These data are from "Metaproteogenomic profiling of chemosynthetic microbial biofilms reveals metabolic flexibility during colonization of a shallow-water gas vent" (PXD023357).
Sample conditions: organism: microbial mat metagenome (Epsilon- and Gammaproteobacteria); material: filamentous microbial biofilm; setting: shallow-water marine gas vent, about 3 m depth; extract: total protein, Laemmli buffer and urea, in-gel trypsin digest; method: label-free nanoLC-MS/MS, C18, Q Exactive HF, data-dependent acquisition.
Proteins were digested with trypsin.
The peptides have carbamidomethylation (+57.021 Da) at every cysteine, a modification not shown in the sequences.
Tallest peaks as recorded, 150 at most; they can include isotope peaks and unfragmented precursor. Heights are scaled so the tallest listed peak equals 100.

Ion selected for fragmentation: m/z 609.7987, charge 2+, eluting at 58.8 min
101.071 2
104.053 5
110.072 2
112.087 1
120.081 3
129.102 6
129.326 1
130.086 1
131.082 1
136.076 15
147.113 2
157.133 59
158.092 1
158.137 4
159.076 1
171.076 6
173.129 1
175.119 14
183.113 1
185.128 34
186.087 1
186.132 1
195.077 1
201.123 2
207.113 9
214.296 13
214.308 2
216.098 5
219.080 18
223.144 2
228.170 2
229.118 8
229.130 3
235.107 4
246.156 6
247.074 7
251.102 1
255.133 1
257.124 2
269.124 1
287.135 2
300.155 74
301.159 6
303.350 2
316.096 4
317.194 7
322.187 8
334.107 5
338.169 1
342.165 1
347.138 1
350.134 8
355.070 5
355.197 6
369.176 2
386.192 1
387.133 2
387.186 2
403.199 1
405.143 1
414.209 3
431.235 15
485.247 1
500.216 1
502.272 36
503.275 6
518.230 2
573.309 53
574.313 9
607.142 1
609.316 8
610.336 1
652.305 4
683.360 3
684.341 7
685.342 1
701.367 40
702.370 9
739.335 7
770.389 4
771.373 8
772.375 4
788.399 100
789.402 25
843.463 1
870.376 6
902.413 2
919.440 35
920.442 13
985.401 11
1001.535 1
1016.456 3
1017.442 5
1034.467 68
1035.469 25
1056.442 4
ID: ALDMSQAANAAR
Match probability: 99%
Modifications: none
Calculated monoisotopic mass: 1217.5823 Da
Mass error: +0.5 ppm
Cleavages seen: 10 of 11
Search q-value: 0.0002
Fragment annotation: 175.119 (y1 +R); 246.156 (y2 +A); 317.194 (y3 +A); 431.235 (y4 +N); 502.272 (y5 +A); 573.309 (y6 +A); 701.367 (y7 +Q); 788.399 (y8 +S); 919.440 (y9 +M); 1034.467 (y10 +D); 185.128 (b2 +AL); 300.155 (b3 +D); 518.230 (b5 +MS); 158.092 (y1-NH3); 229.130 (y2-NH3); 414.209 (y4-NH3); 485.247 (y5-NH3); 684.341 (y7-NH3); 770.389 (y8-H2O); 771.373 (y8-NH3); 386.192 (y8-NH3++); 1016.456 (y10-H2O); 1017.442 (y10-NH3); 500.216 (b5-H2O); 157.133 (a2); 186.087 (internal-AN); 201.123 (internal-LD-CO); 216.098 (internal-SQ); 219.080 (internal-MS); 229.118 (internal-LD); 247.074 (internal-DM); 257.124 (internal-AAN); 269.124 (internal-SQA-H2O); 287.135 (internal-SQA); 316.096 (internal-DMS-H2O); 334.107 (internal-DMS); 347.138 (internal-MSQ); 101.071 (imm. Q); 104.053 (imm. M); 112.087 (imm. R-NH3); 158.137 (a2 iso1); 186.132 (b2 iso1); 301.159 (b3 iso1); 503.275 (y5 iso1); 574.313 (y6 iso1); 685.342 (y7-NH3 iso1); 702.370 (y7 iso1); 772.375 (y8-NH3 iso1); 789.402 (y8 iso1); 920.442 (y9 iso1); 1035.469 (y10 iso1)